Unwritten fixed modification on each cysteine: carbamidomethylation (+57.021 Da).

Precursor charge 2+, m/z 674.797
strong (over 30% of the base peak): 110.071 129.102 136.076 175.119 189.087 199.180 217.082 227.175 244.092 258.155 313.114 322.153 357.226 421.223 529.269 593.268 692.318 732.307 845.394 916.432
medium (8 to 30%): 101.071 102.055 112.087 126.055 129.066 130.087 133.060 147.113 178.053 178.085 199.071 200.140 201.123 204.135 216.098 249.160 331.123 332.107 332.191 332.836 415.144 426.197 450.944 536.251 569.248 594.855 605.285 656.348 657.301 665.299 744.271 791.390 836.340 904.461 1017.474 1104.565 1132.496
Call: SEDTALYYCAR 0.80; alternatively SEDTAIYYCAR 0.20
These differ only by I and L, which have the same mass.
Observed mass: 1347.579 Da
Interpreted peaks (top candidate): 175.12: y(1); 136.08: Imm-Y; 732.31: y(5); 845.39: y(6); 217.08: b(2); 189.09: a(2); 916.43: y(7); 1132.50: y(9); 1017.47: y(8); 332.11: b(3); 199.07: b(2)-H2O; 102.06: Imm-E; 569.25: y(4); 415.14: b(4)-H2O; 112.09: Imm-R-NH3

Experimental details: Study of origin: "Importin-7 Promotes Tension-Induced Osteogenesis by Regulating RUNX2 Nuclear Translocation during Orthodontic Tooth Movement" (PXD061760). The sample was taken from Rattus norvegicus. The protease here was trypsin. Measurements were performed with Q Exactive as the instrument. Where isotope peaks gave a fragment's charge, it was converted to its singly charged m/z.